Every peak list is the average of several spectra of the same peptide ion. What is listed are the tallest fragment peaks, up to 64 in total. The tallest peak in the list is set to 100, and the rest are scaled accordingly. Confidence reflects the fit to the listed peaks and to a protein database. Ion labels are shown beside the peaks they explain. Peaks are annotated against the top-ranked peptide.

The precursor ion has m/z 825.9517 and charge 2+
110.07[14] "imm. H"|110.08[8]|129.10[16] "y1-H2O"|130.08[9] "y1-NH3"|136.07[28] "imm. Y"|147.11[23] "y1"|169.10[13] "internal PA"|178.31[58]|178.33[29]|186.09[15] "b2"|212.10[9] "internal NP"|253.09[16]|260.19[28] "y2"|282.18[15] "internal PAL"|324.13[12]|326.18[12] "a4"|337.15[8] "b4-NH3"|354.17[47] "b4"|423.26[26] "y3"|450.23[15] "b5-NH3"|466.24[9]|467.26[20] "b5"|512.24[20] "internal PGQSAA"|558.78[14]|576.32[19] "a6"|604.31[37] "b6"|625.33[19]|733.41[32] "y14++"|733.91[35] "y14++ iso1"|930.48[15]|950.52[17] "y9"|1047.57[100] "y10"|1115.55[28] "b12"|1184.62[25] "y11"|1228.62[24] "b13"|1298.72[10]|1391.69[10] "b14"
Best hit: ANPALHPGQSAAIYLK 99%
Mods: none | Share of listed intensity explained: 77% | Bonds covered: 9 of 15 | Organism: Escherichia coli | Residues the ladder does not order: A1-N2, P3-A4, G8-A12

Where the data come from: Organism of origin: Escherichia coli. For these spectra the fragmentation method was HCD.